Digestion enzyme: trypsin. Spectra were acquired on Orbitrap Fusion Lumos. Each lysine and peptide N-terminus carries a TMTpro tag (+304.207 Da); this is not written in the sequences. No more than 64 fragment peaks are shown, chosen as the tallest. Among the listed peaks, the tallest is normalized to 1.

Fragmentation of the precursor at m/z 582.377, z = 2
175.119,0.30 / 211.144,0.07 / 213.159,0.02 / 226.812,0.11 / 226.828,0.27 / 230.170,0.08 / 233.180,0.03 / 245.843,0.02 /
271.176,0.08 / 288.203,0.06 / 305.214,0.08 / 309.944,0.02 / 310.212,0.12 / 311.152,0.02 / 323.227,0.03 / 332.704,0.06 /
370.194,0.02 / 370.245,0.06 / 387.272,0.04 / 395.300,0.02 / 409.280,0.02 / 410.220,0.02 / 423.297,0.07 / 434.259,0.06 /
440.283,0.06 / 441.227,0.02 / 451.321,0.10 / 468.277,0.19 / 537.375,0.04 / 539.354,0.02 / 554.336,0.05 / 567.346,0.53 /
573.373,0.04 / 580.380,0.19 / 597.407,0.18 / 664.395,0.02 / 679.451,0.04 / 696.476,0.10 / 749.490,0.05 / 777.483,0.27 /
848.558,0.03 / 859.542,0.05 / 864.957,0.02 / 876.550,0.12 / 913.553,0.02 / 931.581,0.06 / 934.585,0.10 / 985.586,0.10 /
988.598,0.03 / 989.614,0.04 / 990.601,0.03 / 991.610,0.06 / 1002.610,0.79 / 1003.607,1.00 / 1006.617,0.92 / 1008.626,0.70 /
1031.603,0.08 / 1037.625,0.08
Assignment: YVPLVLR - 99%
Modified residues: only the fixed ones
Molecular formula: C50[13C]7H95N11[15N]2O12
Share of listed intensity explained: 34%
Bonds covered: 6 of 6
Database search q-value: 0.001
Order not shown by the fragments: none
Fragment assignments: 175.12 (y1); 288.20 (y2); 387.27 (y3); 597.41 (y5); 696.48 (y6); 468.28 (b1); 567.35 (b2); 664.40 (b3); 777.48 (b4); 876.55 (b5); 271.18 (y2-17); 370.25 (y3-17); 580.38 (y5-17); 679.45 (y6-17); 440.28 (a1); 539.35 (a2); 749.49 (a4); 848.56 (a5); 573.37 (parent-18^2+); 310.21 (VPL internal); 409.28 (VPLV internal); 423.30 (PLVL internal); 305.21 (cleaved tag)